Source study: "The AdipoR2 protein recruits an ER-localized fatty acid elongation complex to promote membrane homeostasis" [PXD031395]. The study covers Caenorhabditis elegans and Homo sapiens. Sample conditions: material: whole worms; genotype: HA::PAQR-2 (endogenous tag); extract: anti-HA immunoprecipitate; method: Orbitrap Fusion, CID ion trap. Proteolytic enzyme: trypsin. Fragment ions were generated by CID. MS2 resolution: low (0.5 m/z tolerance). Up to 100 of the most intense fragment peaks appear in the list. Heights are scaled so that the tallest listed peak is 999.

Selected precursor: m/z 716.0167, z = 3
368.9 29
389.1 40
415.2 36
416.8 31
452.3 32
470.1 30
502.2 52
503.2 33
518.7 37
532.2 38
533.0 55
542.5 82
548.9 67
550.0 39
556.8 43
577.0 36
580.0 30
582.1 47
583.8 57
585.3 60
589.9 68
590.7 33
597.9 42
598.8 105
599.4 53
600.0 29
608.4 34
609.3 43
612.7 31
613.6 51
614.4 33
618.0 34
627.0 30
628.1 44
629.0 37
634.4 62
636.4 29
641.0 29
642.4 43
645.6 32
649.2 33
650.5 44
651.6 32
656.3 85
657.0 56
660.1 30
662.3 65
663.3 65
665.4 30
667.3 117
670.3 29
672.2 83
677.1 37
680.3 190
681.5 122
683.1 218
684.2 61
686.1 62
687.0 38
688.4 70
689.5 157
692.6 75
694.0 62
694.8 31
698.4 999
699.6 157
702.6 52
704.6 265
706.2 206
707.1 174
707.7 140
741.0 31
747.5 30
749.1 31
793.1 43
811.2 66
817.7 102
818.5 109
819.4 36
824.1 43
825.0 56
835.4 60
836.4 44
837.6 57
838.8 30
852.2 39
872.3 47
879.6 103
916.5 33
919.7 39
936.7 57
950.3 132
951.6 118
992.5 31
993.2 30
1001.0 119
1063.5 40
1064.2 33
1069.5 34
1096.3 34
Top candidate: KLGGSM[Oxidation]NESYLDEGFLLEK - secure
Elemental formula: C94H148N22O33S | Mass error: -0.8 ppm | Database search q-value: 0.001 | Taxon: Caenorhabditis elegans | Observed mass: 2145.028 Da | Residues whose order the peaks leave open: K1-Y10, L17-K19
Assignments:
389.1 y3
502.2 y4
542.5 b10^2
598.8 b11^2
649.2 y5
656.3 b12^2
706.2 y6
879.6 b16^2
950.3 y8
1063.5 y9